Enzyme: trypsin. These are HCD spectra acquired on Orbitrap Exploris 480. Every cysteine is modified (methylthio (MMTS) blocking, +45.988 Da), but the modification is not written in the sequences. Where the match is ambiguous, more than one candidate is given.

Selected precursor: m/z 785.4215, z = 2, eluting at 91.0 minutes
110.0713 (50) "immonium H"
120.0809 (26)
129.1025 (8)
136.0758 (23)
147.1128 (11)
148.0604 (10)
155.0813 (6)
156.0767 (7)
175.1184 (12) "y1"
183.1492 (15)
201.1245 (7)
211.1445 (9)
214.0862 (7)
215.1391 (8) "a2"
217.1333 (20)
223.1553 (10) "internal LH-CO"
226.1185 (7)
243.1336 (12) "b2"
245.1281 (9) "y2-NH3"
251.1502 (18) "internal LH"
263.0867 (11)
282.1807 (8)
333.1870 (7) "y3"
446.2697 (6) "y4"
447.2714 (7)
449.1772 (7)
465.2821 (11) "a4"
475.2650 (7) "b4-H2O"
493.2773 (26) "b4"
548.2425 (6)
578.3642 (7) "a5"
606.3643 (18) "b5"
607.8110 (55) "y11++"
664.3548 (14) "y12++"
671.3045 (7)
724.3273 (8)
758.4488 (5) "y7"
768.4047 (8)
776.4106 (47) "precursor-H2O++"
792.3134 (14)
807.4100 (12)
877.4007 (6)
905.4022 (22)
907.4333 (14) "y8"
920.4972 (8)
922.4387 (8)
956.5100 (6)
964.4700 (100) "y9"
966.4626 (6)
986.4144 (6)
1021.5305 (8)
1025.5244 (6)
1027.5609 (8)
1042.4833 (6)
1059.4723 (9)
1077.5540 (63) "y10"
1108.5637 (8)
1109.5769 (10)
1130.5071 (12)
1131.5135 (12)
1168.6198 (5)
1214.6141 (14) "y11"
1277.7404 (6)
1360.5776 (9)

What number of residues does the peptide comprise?
It contains 14 residues.

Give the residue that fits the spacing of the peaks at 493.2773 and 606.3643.
The spacing of 113.0870 matches leucine or isoleucine (L/I), whose residue mass is 113.0841.

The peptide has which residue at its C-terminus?
Arginine, i.e. R.

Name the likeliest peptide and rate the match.
ELLHLGCNVVIASR [near certain]

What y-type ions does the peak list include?
y1, y3, y4, y7, y8, y9, y10, y11 and y12.

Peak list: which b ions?
b2, b4 and b5.

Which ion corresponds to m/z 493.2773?
At m/z 493.2773 the ion is b4, which denotes the first 4 residues (ELLH), charge 1+.

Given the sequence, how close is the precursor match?
Calculation gives m/z 785.4156, hence an error of +7.5 ppm.